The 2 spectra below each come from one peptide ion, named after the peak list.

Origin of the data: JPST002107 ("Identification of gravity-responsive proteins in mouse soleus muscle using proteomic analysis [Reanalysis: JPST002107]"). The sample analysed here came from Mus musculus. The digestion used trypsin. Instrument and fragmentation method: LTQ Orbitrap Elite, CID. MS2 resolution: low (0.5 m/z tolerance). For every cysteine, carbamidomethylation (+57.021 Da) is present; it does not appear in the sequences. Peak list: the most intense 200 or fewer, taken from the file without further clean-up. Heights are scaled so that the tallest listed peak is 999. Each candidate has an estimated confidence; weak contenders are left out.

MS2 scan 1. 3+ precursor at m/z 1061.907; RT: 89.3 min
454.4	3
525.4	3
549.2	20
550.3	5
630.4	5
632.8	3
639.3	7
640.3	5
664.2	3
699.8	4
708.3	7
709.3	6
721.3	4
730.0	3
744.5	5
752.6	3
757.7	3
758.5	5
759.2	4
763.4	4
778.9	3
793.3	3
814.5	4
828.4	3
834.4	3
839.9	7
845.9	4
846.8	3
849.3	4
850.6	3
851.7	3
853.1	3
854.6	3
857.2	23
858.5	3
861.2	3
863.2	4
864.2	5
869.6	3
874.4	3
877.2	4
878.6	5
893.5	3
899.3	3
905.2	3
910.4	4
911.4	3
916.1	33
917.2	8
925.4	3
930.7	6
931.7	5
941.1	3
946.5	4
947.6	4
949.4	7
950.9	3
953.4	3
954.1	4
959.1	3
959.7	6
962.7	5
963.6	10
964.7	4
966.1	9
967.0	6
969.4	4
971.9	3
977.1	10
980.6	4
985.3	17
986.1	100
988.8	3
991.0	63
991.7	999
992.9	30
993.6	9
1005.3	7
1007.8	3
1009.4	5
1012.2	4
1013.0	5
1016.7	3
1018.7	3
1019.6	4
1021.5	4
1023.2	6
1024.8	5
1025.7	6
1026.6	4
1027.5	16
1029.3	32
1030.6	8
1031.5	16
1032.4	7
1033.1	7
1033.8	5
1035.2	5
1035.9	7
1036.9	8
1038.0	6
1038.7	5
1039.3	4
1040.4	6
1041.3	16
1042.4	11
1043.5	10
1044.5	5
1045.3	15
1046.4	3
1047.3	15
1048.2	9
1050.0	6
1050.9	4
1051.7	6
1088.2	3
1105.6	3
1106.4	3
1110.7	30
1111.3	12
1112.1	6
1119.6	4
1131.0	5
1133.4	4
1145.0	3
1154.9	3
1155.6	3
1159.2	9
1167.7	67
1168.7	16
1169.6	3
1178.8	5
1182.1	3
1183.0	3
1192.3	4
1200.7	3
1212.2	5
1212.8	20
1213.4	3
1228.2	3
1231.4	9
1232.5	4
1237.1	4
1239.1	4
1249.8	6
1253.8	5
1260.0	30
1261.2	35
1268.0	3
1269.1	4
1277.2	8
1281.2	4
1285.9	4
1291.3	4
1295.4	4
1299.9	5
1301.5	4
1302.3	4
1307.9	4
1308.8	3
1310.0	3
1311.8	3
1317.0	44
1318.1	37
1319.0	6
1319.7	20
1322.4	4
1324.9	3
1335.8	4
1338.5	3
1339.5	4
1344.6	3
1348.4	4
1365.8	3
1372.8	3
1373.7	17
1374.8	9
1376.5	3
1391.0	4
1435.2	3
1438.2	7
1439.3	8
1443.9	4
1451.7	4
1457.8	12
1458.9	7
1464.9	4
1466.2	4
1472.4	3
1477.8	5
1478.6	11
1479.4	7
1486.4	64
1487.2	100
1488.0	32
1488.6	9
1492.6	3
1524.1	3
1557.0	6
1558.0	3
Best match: VIPELNGKLTGMAFRVPTPNVSVVDLTCR (0.90)
Annotated peaks:
y4 549.2
y4 iso1 550.3
y15^2 857.2
y25^3 916.1
y20^2 1110.7
y23^2 1260.0
b24^2 1261.2
y24^2 1317.0
y27^2 1486.4

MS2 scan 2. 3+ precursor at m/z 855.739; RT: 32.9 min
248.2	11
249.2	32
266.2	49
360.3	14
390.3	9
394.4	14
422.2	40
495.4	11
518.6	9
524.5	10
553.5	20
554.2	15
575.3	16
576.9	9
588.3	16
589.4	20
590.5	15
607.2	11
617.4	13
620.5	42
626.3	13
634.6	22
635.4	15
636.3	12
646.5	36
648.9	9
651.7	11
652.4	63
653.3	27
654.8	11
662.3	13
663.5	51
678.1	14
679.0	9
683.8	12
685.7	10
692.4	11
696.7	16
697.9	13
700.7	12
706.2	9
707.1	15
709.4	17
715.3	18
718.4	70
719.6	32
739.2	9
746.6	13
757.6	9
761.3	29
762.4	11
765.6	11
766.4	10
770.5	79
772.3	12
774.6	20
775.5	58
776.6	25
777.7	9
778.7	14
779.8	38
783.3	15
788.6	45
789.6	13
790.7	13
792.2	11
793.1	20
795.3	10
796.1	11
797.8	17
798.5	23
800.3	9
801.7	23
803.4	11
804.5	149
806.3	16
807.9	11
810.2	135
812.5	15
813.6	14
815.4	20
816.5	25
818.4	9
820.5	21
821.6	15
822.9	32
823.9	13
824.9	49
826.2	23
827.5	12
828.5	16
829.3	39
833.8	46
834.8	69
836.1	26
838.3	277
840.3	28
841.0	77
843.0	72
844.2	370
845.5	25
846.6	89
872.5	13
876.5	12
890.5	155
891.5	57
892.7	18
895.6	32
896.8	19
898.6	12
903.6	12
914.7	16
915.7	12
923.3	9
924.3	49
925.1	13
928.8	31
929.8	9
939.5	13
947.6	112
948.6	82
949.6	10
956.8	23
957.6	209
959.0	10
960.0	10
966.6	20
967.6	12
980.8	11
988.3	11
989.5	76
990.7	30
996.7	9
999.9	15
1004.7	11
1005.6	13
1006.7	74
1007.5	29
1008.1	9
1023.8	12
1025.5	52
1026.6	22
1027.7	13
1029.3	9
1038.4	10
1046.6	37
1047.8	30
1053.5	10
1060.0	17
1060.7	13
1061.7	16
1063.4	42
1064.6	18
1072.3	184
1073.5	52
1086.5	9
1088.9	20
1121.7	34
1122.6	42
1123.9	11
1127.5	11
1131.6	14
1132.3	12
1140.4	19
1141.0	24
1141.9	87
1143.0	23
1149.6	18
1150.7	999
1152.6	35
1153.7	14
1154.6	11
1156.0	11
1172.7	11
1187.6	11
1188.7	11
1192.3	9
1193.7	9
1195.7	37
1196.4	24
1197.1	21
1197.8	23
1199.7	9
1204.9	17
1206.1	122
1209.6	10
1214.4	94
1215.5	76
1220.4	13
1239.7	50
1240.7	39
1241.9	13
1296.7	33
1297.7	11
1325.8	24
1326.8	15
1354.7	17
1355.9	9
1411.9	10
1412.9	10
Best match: HQGVMVGM(ox)GQK(ac)DSYVGDEAQSKR (0.90)
Annotated peaks:
b2 266.2
b4 422.2
y5 589.4
y11^2 620.5
b6 652.4
b6 iso1 653.3
y6 718.4
y6 iso1 719.6
y22-H2O^3 or y22-NH3^3 804.5
y22^3 810.2
b8-H2O or b15^2 838.3
y15-H2O^2 846.6
y8 890.5
y8 iso1 891.5
y17^2 957.6
y9 989.5
y9 iso1 990.7
y19^2 1072.3
y21-H2O^2 1141.9
y21^2 1150.7
y10 1152.6
y10 iso1 1153.7
y22^2 1214.4
y11 1239.7
y11 iso1 1240.7